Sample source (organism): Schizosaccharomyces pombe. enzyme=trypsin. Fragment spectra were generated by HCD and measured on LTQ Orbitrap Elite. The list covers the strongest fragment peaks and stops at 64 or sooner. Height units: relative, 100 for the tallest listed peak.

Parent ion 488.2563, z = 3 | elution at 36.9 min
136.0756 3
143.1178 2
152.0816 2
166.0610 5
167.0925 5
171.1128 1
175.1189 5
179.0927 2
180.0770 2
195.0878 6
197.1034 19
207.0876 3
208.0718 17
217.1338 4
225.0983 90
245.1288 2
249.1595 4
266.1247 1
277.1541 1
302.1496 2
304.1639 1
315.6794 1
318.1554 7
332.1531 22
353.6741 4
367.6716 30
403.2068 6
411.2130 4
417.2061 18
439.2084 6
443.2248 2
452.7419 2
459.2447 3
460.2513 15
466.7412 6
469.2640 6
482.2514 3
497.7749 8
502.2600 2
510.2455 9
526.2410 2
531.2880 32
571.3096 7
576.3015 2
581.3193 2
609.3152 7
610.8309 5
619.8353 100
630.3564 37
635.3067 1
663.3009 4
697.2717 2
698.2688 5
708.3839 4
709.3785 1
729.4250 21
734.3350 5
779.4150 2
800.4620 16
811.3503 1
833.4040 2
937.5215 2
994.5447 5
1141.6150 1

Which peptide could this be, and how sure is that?
SHPFGHAVVAGVER (prob. 99%)

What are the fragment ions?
[(619.8353, "y12++"), (225.0983, "b2"), (630.3564, "y6"), (531.2880, "y5"), (367.6716, "b7++"), (332.1531, "b6++"), (729.4250, "y7"), (197.1034, "a2"), (417.2061, "b8++"), (800.4620, "y8"), (460.2513, "y4"), (510.2455, "int PFGHA"), (497.7749, "y10++"), (609.3152, "int PFGHAV"), (571.3096, "y11++"), (195.0878, "int GH"), (439.2084, "int HPFG"), (469.2640, "y9++"), (466.7412, "b9++"), (610.8309, "y12-H2O++"), (994.5447, "y10"), (734.3350, "b7"), (167.0925, "int GH-CO"), (175.1189, "y1"), (663.3009, "b6"), (217.1338, "int PF-CO"), (207.0876, "b2-H2O"), (482.2514, "parent-H2O+++"), (459.2447, "y13+++"), (443.2248, "y4-NH3"), (302.1496, "int PFG"), (245.1288, "int PF"), (833.4040, "b8"), (143.1178, "int AV-CO"), (502.2600, "b10++"), (937.5215, "y9"), (526.2410, "b5"), (171.1128, "int AV"), (315.6794, "y6++"), (304.1639, "y2"), (1141.6150, "y11"), (635.3067, "a6"), (266.1247, "int GHA")]